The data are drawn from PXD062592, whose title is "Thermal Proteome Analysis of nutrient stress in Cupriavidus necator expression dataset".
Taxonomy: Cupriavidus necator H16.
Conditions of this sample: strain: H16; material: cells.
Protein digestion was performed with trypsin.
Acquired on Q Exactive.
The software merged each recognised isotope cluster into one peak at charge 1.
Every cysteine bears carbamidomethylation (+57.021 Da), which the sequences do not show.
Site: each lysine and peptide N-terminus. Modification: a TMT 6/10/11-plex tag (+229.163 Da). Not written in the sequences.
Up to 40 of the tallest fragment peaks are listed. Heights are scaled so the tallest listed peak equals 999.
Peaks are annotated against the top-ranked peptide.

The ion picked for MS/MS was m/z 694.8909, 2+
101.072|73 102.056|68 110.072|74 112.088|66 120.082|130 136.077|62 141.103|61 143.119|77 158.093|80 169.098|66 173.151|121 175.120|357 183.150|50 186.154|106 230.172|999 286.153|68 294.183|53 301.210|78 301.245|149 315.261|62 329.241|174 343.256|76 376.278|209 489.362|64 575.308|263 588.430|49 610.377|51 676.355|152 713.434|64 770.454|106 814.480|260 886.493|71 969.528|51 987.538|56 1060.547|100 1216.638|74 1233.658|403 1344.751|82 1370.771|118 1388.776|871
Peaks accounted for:
101.072,immonium Q
112.088,immonium R-NH3
158.093,y1-NH3
175.120,y1
230.172,tag ion
286.153,y2-NH3
301.245,a1
329.241,b1
575.308,b3
676.355,b4
713.434,y6
814.480,y7
886.493,b6
969.528,b7-H2O
987.538,b7
1060.547,y9
1388.776,prec
Sequences that fit:
1. VMDTPLTVQR | almost certain
Modifications: only the fixed ones
Formula: C57[13C]4H106N15[15N]O18S
Explained intensity: 63%
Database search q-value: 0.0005
Protein: Putative glutamate--cysteine ligase 2 (H16_A3627, Q0K5N7)
Location: 240-249
Taxon: Cupriavidus necator
Observed mass: 1387.767 Da
Residues whose order the peaks leave open: M2-D3, P5-L6, V8-Q9